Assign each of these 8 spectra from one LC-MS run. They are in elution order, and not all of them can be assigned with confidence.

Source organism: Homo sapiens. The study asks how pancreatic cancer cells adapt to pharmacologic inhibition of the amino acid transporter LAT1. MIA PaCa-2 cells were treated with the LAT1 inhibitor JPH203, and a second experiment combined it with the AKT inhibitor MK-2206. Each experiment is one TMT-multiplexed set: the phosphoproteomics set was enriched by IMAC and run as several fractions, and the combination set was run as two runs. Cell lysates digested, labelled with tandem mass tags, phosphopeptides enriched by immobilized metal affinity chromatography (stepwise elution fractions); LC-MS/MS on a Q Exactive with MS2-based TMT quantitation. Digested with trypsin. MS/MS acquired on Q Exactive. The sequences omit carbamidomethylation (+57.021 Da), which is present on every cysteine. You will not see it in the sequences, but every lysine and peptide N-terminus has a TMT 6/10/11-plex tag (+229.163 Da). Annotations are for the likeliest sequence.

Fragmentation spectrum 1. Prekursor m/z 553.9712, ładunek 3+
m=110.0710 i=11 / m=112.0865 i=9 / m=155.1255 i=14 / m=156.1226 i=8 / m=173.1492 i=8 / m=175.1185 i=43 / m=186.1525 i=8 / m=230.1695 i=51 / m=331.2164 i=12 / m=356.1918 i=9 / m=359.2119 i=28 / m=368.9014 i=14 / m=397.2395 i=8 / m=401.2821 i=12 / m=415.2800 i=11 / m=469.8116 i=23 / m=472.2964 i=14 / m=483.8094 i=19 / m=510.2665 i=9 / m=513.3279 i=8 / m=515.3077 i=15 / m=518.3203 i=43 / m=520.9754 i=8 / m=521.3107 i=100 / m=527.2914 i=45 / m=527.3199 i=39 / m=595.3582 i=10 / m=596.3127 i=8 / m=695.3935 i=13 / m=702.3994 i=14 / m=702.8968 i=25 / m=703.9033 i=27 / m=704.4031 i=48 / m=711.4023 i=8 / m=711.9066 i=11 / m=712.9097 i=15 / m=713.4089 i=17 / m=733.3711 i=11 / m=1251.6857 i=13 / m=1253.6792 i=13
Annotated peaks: 175.1185: y1, 527.2914: y5, 359.2119: b1, 472.2964: b2, 415.2800: b3^2, 483.8094: b4^2, 356.1918: y3-NH3, 510.2665: y5-NH3, 596.3127: y6-H3PO4, 733.3711: y7-H3PO4, 518.3203: b5-H3PO4^2, 595.3582: b7-H3PO4^2, 331.2164: a1, 521.3107: prec-H3PO4^3, 110.0710: imm H, 112.0865: imm R-NH3, 230.1695: cleaved tag
Proposed peptide: EIKHS[+79.9663]PGPTR
Est. probability: 99%
Theoretical neutral mass: 1658.8911 Da
Organism: Homo sapiens
Neutral mass: 1658.892 Da

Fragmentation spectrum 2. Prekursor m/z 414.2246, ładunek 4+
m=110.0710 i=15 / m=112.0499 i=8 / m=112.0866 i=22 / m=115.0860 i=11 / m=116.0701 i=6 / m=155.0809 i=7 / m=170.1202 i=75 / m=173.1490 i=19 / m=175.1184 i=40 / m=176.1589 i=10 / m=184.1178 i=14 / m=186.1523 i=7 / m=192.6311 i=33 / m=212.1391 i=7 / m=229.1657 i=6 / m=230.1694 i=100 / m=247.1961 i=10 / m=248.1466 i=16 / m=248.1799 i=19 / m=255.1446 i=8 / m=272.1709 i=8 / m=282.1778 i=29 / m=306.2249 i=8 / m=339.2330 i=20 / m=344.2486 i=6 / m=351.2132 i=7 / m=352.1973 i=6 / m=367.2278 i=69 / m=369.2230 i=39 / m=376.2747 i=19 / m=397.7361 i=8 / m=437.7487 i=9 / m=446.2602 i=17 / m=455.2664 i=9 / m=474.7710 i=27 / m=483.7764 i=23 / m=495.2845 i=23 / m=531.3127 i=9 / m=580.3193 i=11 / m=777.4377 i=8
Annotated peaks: 175.1184: y1, 272.1709: y2, 369.2230: y3, 367.2278: b1, 184.1178: b1^2, 495.2845: b2, 248.1466: b2^2, 255.1446: y2-NH3, 351.2132: y3-H2O, 352.1973: y3-NH3, 397.7361: y7-H3PO4^2, 446.2602: y8-H3PO4^2, 474.7710: y9-H3PO4^2, 531.3127: y10-H3PO4^2, 339.2330: a1, 155.0809: GP internal, 110.0710: imm H, 112.0866: imm R-NH3, 230.1694: cleaved tag
Proposed peptide: HQLGPSLRS[+79.9663]PPR
Est. probability: 90%
Runners-up: HQLGPS[+79.9663]LRSPPR (confidence 10%)
Theoretical neutral mass: 1652.8715 Da
Organism: Homo sapiens
Neutral mass: 1652.869 Da

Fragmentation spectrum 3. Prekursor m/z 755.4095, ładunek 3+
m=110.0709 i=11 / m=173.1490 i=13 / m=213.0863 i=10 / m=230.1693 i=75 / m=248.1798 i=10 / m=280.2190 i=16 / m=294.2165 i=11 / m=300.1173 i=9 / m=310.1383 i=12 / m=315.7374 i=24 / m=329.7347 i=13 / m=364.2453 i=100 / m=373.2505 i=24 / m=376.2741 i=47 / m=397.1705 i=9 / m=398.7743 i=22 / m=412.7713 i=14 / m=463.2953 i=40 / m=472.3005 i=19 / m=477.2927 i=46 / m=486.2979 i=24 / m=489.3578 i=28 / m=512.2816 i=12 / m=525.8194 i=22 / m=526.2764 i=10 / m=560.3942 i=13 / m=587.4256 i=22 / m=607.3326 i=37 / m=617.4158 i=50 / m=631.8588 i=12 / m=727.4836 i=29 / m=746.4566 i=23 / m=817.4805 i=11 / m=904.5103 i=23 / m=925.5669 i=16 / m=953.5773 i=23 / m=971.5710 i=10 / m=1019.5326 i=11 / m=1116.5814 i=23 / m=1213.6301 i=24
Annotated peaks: 376.2741: y1, 489.3578: y2, 560.3942: y3, 617.4158: y4, 746.4566: y5, 607.3326: y10^2, 587.4256: b1, 294.2165: b1^2, 329.7347: b2^2, 526.2764: b5^2, 727.4836: b3-H3PO4, 364.2453: b3-H3PO4^2, 904.5103: b4-H2O, 412.7713: b4-H3PO4^2, 953.5773: b5-H3PO4, 477.2927: b5-H3PO4^2, 525.8194: b6-H3PO4^2, 631.8588: b8-H3PO4^2, 213.0863: PD internal, 300.1173: PDS internal, 310.1383: PPD internal, 397.1705: PPDS internal, 230.1693: cleaved tag
Proposed peptide: KAS[+79.9663]PEPPDSAEGALK
Est. probability: 99%
Theoretical neutral mass: 2263.2070 Da
Organism: Homo sapiens
Neutral mass: 2263.207 Da

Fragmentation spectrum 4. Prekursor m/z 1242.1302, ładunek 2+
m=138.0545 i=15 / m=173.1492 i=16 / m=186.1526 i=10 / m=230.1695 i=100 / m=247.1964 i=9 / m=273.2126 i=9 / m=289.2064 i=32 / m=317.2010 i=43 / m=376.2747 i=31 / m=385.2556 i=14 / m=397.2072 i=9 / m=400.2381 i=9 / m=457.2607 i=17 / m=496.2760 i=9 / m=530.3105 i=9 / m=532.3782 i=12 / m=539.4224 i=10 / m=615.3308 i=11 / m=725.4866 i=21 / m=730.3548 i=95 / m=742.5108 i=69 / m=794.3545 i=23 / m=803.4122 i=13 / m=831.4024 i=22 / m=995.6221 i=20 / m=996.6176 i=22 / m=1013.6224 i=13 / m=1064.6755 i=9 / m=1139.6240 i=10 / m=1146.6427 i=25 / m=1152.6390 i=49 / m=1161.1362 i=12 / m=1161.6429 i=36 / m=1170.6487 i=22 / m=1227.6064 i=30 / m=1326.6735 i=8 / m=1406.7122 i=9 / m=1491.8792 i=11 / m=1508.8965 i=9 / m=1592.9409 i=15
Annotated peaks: 376.2747: y1, 532.3782: y2, 742.5108: y4, 1013.6224: y7, 1508.8965: y12, 317.2010: b1, 794.3545: b6, 725.4866: y4-NH3, 995.6221: y7-H2O, 1491.8792: y12-NH3, 400.2381: b2-CH4SO, 457.2607: b3-CH4SO, 615.3308: b5-CH4SO, 730.3548: b6-CH4SO, 289.2064: a1, 397.2072: PGLE internal, 496.2760: PGLEV internal, 230.1695: cleaved tag, 996.6176: y7-H2O 13C
Proposed peptide: SM[+15.9949]GTGDT[+79.9663]PGLEVPSSPLRK
Est. probability: 85%
Theoretical neutral mass: 2482.2544 Da
Organism: Homo sapiens
Neutral mass: 2482.246 Da

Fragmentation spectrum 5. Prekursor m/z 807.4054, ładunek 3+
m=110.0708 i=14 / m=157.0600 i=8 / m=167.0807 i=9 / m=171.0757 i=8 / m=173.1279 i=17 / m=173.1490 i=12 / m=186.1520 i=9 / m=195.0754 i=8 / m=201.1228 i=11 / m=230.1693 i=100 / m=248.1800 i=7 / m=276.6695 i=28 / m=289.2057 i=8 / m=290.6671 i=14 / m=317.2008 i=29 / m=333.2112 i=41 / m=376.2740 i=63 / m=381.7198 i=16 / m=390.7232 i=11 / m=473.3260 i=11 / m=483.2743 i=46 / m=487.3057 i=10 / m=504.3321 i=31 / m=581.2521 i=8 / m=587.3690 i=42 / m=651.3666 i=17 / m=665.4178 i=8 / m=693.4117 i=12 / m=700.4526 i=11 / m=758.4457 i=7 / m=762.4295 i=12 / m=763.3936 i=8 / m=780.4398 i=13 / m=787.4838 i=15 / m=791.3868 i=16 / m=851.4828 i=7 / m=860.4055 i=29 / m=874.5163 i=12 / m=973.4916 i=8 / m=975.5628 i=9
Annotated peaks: 376.2740: y1, 504.3321: y2, 651.3666: y3, 851.4828: y5, 317.2008: b1, 581.2521: b3, 791.3868: b5, 487.3057: y2-NH3, 587.3690: y3-CH4SO, 700.4526: y4-CH4SO, 787.4838: y5-CH4SO, 874.5163: y6-CH4SO, 975.5628: y7-CH4SO, 483.2743: b3-H3PO4, 693.4117: b5-H3PO4, 780.4398: b6-H3PO4, 860.4055: b6-H2O, 973.4916: b7-H2O, 289.2057: a1, 763.3936: a5, 173.1279: IS-CO internal, 201.1228: IS internal, 230.1693: cleaved tag
Proposed peptide: SPS[+79.9663]PISISSSETSSIM[+15.9949]QK
Est. probability: 90%
Theoretical neutral mass: 2419.1959 Da
Organism: Homo sapiens
Neutral mass: 2419.194 Da

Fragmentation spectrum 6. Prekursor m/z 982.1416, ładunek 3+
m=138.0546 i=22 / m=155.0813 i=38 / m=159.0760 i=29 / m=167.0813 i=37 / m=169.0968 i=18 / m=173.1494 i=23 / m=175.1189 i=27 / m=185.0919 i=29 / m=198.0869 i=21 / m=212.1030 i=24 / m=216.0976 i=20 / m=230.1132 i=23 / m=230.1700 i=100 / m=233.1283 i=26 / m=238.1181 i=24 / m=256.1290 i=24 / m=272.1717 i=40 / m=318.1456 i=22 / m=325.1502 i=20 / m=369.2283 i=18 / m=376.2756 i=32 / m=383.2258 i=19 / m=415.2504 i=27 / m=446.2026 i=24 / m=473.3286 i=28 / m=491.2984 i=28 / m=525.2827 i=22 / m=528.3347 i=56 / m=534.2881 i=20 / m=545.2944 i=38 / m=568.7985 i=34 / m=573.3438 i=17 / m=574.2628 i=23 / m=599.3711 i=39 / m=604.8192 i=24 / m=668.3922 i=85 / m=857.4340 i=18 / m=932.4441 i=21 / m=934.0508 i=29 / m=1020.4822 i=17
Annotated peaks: 175.1189: y1, 272.1717: y2, 573.3438: b3, 230.1700: cleaved tag
Proposed peptide: ETIQGTGSWGPEPPGPGIPPAY[+79.9663]SSPR
Est. probability: 30%
Runners-up: ETIQGTGSWGPEPPGPGIPPAYSS[+79.9663]PR (confidence 15%); ETIQGT[+79.9663]GSWGPEPPGPGIPPAYSSPR (confidence 10%)
Neutral mass: 2943.403 Da

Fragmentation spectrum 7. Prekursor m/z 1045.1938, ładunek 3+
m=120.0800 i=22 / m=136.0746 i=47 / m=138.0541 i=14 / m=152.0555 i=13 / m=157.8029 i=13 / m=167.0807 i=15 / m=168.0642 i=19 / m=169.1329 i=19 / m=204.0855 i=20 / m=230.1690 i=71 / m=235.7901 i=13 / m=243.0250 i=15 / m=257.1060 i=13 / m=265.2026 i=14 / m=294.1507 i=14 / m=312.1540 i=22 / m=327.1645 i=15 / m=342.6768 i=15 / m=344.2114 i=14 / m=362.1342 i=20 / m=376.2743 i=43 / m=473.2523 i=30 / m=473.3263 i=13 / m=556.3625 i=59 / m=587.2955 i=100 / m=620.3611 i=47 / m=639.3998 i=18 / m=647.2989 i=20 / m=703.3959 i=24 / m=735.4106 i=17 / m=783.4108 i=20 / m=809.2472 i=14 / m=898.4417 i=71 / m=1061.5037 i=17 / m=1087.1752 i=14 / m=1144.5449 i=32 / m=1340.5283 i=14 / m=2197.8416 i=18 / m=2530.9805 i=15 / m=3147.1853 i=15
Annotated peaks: 376.2743: y1, 620.3611: y3, 344.2114: b1, 473.2523: b2, 587.2955: b3, 783.4108: b5, 898.4417: b6, 1061.5037: b7, 556.3625: y3-CH4SO, 703.3959: y4-H3PO4, 1144.5449: b8-H2O, 312.1540: PVD internal, 647.2989: PPSTTY internal, 136.0746: imm Y, 230.1690: cleaved tag
Proposed peptide: NENPVDYTVQIPPSTTYAIT[+79.9663]PM[+15.9949]K
Est. probability: 90%
Theoretical neutral mass: 3132.5496 Da
Organism: Homo sapiens
Neutral mass: 3132.560 Da

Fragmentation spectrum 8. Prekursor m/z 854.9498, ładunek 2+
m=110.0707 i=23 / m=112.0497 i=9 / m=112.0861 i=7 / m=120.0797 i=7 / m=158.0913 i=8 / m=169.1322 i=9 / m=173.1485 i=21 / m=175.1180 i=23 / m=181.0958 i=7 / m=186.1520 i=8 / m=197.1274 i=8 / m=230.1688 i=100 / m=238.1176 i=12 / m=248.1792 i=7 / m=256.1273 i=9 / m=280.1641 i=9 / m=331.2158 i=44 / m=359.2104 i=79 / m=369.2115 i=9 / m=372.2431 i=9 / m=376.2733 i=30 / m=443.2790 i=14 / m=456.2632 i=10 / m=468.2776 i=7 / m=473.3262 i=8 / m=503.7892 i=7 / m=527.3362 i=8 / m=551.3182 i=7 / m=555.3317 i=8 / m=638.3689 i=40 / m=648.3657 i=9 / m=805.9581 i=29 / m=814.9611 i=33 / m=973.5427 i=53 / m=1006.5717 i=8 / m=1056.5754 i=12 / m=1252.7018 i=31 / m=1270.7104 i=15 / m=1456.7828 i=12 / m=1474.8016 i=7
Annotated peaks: 175.1180: y1, 973.5427: y9, 359.2104: b1, 456.2632: b2, 555.3317: b3, 158.0913: y1-NH3, 1056.5754: y10-H3PO4, 1252.7018: y12-H3PO4, 638.3689: b4-H3PO4, 1006.5717: b8-H3PO4, 331.2158: a1, 527.3362: a3, 805.9581: prec-H3PO4^2, 169.1322: PV-CO internal, 197.1274: PV internal, 238.1176: PSA-H2O internal, 256.1273: PSA internal, 369.2115: PSAL internal, 468.2776: PSALV internal, 112.0861: imm R-NH3, 230.1688: cleaved tag
Proposed peptide: EPVT[+79.9663]PSALVLMSR
Est. probability: 99%
Theoretical neutral mass: 1707.8833 Da
Organism: Homo sapiens
Neutral mass: 1707.885 Da